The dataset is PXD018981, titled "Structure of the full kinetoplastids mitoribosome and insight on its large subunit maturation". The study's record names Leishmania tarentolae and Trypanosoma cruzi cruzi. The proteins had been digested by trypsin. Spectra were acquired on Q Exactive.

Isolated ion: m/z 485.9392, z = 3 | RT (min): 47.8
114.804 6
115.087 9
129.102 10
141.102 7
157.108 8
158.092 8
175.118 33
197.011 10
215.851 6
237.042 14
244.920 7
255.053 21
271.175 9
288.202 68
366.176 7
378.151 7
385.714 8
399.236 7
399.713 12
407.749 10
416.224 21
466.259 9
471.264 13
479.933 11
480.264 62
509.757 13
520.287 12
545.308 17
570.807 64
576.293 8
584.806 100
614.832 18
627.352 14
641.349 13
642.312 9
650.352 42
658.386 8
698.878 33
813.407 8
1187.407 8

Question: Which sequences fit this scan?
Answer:
  RATSPERLQELR (very high, 99%)

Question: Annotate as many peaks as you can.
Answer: 175.118 is y1; 288.202 is y2; 545.308 is y4; 658.386 is y5; 407.749 is y6²⁺; 614.832 is y10²⁺; 650.352 is y11²⁺; 416.224 is b4; 642.312 is b6; 399.713 is b7²⁺; 520.287 is b9²⁺; 584.806 is b10²⁺; 641.349 is b11²⁺; 157.108 is y1-H2O; 158.092 is y1-NH3; 271.175 is y2-NH3; 399.236 is y3-H2O; 576.293 is b10-NH3²⁺; 479.933 is precursor-H2O³⁺; 480.264 is precursor-NH3³⁺

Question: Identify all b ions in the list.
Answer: b4, b6, b7, b9, b10 and b11.